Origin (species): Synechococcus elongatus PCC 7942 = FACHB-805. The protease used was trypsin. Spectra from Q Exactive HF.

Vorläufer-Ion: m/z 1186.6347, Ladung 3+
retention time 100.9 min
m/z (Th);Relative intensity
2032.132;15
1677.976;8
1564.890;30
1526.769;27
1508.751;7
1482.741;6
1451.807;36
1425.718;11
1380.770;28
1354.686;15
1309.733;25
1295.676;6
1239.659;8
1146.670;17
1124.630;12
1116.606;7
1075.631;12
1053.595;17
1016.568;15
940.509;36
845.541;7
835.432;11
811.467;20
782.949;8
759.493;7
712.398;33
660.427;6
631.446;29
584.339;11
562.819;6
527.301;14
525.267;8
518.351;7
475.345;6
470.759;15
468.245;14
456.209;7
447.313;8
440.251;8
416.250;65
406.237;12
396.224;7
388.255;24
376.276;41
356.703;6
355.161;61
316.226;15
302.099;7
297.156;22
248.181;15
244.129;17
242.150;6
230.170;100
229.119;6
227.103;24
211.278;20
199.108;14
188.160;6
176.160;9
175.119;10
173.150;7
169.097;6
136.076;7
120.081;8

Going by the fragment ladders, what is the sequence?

A precursor at m/z 1186.6347 with charge 3+ means a neutral mass of 3556.882 Da.

From the C-terminus, the y series, with water plus one proton (19.018) as its origin:
y1 376.276: +357.258 = K(+229.16)
y2 475.345: +99.069 = V
y3 631.446: +156.101 = R
y5 845.541: +214.095 = tentatively D + V, order unknown
y7 1075.631: +230.090 = tentatively E + T, or M + V, order unknown
y8 1146.670: +71.039 = A
y9 1309.733: +163.063 = Y
y10 1380.770: +71.037 = A
y11 1451.807: +71.037 = A
y12 1564.890: +113.083 = L/I
y13 1677.976: +113.086 = L/I
y(n) 2032.132: +354.156 = residues left unassigned
Subtract the last y ion from the whole peptide (MH+): 1525.76 = residues left unassigned

b ladder, read from the N-terminal end, beginning with a proton (1.007):
b1 416.250: +415.243 = W with the terminal +229.16
b3 584.339: +168.089 = tentatively A + P, order unknown
b4 712.398: +128.059 = Q
b5 811.467: +99.069 = V
b6 940.509: +129.042 = E
b7 1053.595: +113.086 = L/I
b8 1124.630: +71.035 = A
b9 1239.659: +115.029 = D
b10 1354.686: +115.027 = D
b11 1425.718: +71.032 = A
b12 1526.769: +101.051 = T

Sequence with mass gaps: (tmt)-W[168.089]QVELADDAT[354.156]LLAAYA[230.090][214.095]RVK(tmt). I and L are not distinguished.

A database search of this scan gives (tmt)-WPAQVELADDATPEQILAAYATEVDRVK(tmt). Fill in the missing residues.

168.089 = PA (calculated 168.090)
354.156 = PEQ (calculated 354.154)
230.090 = TE (calculated 230.090)
214.095 = VD (calculated 214.095)
Total: 3556.882 Da calculated, 3556.882 Da from the precursor.

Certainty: very strong
Interpreted peaks: y1+ 376.28 | y2+ 475.35 | y3+ 631.45 | y3++ 316.23 | y5+ 845.54 | y7+ 1075.63 | y8+ 1146.67 | y9+ 1309.73 | y10+ 1380.77 | y11+ 1451.81 | y12+ 1564.89 | y12++ 782.95 | y13+ 1677.98 | y16+ 2032.13 | y16++ 1016.57 | b1+ 416.25 | b3+ 584.34 | b4+ 712.40 | b5+ 811.47 | b6+ 940.51 | b7+ 1053.60 | b8+ 1124.63 | b9+ 1239.66 | b10+ 1354.69 | b11+ 1425.72 | b12+ 1526.77 | b12-H2O+ 1508.75 | a1+ 388.26 | internal-PA 169.10 | internal-TP 199.11 | internal-PE 227.10 | internal-VE 229.12 | internal-QI 242.15 | internal-PAQ 297.16 | internal-ADD 302.10 | internal-PEQ 355.16 | internal-PAQV 396.22 | internal-TPEQ 456.21 | internal-PEQI 468.25 | internal-PAQVE 525.27 | imm(Y) 136.08 | intact tag 230.17